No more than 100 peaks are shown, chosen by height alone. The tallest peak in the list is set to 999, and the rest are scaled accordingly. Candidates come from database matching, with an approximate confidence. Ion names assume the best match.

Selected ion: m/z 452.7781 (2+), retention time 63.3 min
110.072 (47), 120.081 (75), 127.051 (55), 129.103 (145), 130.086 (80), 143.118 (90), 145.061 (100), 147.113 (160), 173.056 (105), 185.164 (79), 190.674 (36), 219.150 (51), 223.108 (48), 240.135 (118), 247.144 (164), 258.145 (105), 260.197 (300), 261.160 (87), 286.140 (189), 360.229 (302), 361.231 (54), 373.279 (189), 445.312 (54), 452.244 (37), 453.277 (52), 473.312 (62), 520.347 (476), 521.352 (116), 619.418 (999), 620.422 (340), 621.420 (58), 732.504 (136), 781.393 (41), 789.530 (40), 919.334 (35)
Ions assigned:
imm. F: 120.081
y1-H2O: 129.103
y1-NH3: 130.086
a2: 145.061
y1: 147.113
b2: 173.056
internal VF-CO: 219.150
internal VF: 247.144
a3: 258.145
y2: 260.197
internal FL: 261.160
b3: 286.140
internal IVF: 360.229
internal IVF M+1: 361.231
y3: 373.279
internal IVFL: 473.312
y4: 520.347
y4 M+1: 521.352
y5: 619.418
y5 M+1: 620.422
y5 M+2: 621.420
y6: 732.504
y7: 789.530
Plausible peptides:
  DGIVFLLK [high, 99%]
Molecular formula: C44H73N9O11
Precursor error: -1.4 ppm
Explained intensity: 86%
Protein: Vang-like protein 2 (VANGL2, Q9ULK5)
Position in protein: 474-481
Neutral mass: 903.542 Da
Order not fixed by the main ion series: none

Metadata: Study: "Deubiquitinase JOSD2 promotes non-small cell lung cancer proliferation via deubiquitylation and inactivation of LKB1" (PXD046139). The sample was sourced from Homo sapiens. The sample: material: cell lysate affinity pull-down. The enzyme used for digestion was trypsin. Mass spectrometer: Q Exactive Plus. Fragmentation method: HCD.